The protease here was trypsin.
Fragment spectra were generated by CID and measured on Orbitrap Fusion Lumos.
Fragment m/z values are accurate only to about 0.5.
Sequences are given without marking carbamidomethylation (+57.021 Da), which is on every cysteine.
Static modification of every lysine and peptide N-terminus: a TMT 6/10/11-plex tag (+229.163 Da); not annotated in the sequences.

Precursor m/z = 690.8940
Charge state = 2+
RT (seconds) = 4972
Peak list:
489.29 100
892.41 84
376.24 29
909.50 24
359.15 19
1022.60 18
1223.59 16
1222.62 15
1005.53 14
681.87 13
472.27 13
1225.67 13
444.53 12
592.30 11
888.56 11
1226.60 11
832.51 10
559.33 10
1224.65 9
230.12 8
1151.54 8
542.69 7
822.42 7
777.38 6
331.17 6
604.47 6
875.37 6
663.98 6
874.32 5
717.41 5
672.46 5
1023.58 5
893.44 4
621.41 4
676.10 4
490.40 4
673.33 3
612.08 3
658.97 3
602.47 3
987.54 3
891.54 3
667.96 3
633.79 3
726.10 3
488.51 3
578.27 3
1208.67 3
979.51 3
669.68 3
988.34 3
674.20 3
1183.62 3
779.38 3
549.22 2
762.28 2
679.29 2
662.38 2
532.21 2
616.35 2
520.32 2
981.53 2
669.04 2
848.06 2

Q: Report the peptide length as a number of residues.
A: 8 residues in total.

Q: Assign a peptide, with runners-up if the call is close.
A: EISMSDLK
Conf.: very strong

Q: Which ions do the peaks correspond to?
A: y1 +K at 376.24 | y2 +L at 489.29 | y3 +D at 604.47 | y5 +MS at 822.42 | y6 +S at 909.50 | y7 +I at 1022.60 | b1 +E at 359.15 | b2 +I at 472.27 | b3 +S at 559.33 | b5 +MS at 777.38 | b6 +D at 892.41 | b7 +L at 1005.53 | y6-H2O at 891.54 | b4-H2O at 672.46 | b6-H2O at 874.32 | b7-H2O at 987.54 | a1 at 331.17 | a4 at 662.38 | parent-H2O++ at 681.87 | y2 isotope at 490.40 | b6 isotope at 893.44 | y7 isotope at 1023.58